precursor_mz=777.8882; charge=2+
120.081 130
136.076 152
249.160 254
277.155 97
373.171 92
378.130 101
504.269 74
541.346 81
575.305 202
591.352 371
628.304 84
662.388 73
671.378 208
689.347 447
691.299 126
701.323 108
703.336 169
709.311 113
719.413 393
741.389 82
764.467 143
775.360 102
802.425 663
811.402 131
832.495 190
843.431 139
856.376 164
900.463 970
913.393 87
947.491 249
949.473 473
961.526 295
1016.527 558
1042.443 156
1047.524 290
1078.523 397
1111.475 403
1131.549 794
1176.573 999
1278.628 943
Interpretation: LYFDDVLNALEDK
Confidence: firm
Theoretical neutral mass: 1553.7613 Da
Matched intensity: 39%
Cleavages seen: 7 of 12
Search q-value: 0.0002
Neutral mass: 1553.762 Da
Order not fixed by the main ion series: L1-Y2, D5-V6, L10-K13
Assigned peaks: y4 = 504.269, y5 = 575.305, y6 = 689.347, y7 = 802.425, y9 = 1016.527, y10 = 1131.549, y11 = 1278.628, b2 = 277.155, y3-H2O = 373.171, a2 = 249.160, int FDD = 378.130, imm F = 120.081, imm Y = 136.076

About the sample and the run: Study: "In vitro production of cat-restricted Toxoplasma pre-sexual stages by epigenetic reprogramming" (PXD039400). Organisms in this study: Homo sapiens and Toxoplasma gondii RH. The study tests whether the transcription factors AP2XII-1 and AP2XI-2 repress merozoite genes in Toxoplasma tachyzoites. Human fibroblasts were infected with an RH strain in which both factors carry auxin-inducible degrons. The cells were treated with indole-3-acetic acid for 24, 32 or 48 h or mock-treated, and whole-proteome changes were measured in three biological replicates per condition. Proteolysis: trypsin. Mass spectrometer used: Q Exactive HF.